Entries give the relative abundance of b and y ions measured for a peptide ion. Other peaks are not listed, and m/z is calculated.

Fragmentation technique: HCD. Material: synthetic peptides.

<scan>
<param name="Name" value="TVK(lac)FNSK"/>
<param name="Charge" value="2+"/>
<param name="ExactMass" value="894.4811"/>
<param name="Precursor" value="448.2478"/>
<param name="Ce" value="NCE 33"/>
<MZ>147.11 201.12 234.14 348.19 348.19 495.26</MZ>
<i>1575 506 6006 6519 6519 10000</i>
<assignment>"y1" "b2" "y2" "y3" "y5++" "y4"</assignment>
</scan>

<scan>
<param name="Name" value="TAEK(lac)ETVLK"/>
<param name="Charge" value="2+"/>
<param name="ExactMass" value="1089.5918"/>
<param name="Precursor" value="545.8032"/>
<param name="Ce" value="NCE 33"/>
<MZ>147.11 173.09 260.20 302.13 395.24 459.76 495.28 502.25 589.36 789.47 918.51 989.55</MZ>
<i>4302 7144 424 608 544 753 899 906 5903 5908 10000 1942</i>
<assignment>"y1" "b2" "y2" "b3" "y6++" "y7++" "y8++" "b4" "y5" "y6" "y7" "y8"</assignment>
</scan>

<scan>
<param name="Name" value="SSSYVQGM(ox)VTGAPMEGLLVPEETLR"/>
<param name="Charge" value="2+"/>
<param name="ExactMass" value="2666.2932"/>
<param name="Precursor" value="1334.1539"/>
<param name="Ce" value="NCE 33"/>
<MZ>175.12 389.25 744.39 956.54 1126.65 1483.78</MZ>
<i>1461 1106 10000 1110 1281 2544</i>
<assignment>"y1" "y3" "y6" "y8" "y10" "y13"</assignment>
</scan>

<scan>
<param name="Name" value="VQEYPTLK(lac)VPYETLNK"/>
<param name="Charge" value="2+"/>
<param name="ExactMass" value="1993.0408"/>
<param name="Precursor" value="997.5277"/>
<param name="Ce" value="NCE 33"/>
<MZ>147.11 228.13 261.16 357.18 374.24 475.29 520.24 604.33 718.34 737.91 864.45 963.51 1163.63 1276.71 1377.76 1474.82</MZ>
<i>835 6772 1086 5361 618 1218 359 371 558 256 10000 2061 1482 365 543 2296</i>
<assignment>"y1" "b2" "y2" "b3" "y3" "y4" "b4" "y5" "b6" "y12++" "y7" "y8" "y9" "y10" "y11" "y12"</assignment>
</scan>

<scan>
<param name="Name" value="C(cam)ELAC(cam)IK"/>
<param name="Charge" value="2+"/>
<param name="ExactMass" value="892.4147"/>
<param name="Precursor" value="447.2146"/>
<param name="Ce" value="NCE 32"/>
<MZ>147.11 246.14 290.08 302.68 367.20 403.16 420.23 474.20 491.26 604.35 634.23 733.39</MZ>
<i>8599 220 10000 61 474 2299 4736 795 8188 8481 33 1024</i>
<assignment>"y1" "y4++" "b2" "y5++" "y6++" "b3" "y3" "b4" "y4" "y5" "b5" "y6"</assignment>
</scan>